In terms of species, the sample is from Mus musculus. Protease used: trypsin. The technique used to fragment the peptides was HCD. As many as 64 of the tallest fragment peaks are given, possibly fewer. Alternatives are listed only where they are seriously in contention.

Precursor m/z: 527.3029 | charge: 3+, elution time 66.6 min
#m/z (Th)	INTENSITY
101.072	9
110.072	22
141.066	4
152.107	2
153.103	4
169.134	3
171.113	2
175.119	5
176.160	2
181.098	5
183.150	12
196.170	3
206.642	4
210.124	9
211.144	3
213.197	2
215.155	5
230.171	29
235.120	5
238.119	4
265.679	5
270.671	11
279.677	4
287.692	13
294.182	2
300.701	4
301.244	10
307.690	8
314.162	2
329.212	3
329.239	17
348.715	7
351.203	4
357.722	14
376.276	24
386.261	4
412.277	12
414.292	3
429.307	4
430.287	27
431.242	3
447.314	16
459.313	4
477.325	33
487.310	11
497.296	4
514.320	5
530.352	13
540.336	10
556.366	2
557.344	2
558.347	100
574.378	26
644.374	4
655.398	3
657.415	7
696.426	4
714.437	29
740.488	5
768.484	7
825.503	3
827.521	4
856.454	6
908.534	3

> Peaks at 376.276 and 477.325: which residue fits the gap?
The gap is 101.049, which matches threonine (T), residue mass 101.048.

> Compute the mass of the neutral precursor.
1578.887 Da, which is the difference m/z − 1.00728 multiplied by 3.

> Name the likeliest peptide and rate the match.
{"[+229.1629]-VTQPLGT[+79.9663]PTK[+229.1629]": "secure"}

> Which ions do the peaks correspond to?
m/z 376.28: y1+
m/z 477.33: y2+
m/z 574.38: y3+
m/z 287.69: y3++
m/z 329.24: b1+
m/z 430.29: b2+
m/z 558.35: b3+
m/z 655.40: b4+
m/z 768.48: b5+
m/z 825.50: b6+
m/z 459.31: y2-H2O+
m/z 556.37: y3-H2O+
m/z 657.42: y4-H3PO4+
m/z 329.21: y4-H3PO4++
m/z 714.44: y5-H3PO4+
m/z 357.72: y5-H3PO4++
m/z 827.52: y6-H3PO4+
m/z 412.28: b2-H2O+
m/z 540.34: b3-H2O+
m/z 908.53: b7-H3PO4+
m/z 301.24: a1+
m/z 530.35: a3+
m/z 740.49: a5+
m/z 171.11: internal LG
m/z 183.15: internal PL-CO
m/z 211.14: internal PL
m/z 101.07: immonium Q
m/z 230.17: tag ion

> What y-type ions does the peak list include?
y1, y2 and y3.